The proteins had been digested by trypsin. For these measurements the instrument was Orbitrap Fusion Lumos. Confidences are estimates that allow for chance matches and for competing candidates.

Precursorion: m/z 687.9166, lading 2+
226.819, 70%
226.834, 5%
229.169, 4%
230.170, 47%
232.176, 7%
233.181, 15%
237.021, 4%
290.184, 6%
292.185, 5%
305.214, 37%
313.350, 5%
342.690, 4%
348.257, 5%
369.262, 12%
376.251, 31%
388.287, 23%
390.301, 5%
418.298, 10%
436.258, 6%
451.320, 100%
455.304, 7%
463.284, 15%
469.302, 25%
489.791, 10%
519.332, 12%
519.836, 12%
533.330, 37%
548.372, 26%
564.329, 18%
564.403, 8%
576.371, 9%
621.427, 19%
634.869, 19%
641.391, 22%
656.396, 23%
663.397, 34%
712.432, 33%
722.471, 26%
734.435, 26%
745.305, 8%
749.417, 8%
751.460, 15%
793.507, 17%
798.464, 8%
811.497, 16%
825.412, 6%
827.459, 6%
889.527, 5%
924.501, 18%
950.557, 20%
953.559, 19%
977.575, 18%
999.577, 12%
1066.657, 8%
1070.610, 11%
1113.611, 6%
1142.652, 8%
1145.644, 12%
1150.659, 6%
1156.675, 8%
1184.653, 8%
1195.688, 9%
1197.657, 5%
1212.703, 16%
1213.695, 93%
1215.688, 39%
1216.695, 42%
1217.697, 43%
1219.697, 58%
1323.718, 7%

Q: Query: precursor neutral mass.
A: Take the m/z, subtract 1.00728, multiply what remains by 2, and you get 1373.819 Da.

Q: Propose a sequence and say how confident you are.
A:
1) [+304.2071]-ASTVAW[+3.9949]K[+304.2071], probability 90%

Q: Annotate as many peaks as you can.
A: 451.320 [y1+], 305.214 [cleaved tag], 663.397 [b4+], 712.432 [y3+], 376.251 [b1+], 734.435 [b5+], 641.391 [y2+], 564.329 [b3+], 924.501 [b6+], 811.497 [y4+], 463.284 [b2+], 999.577 [y6+], 348.257 [a1+]

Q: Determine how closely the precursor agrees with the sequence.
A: The mass error is +1.6 ppm, as the calculated m/z is 687.9155.

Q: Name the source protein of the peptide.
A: YCE I like family protein (Bd2001, Q6MLK7), residues 29 to 35.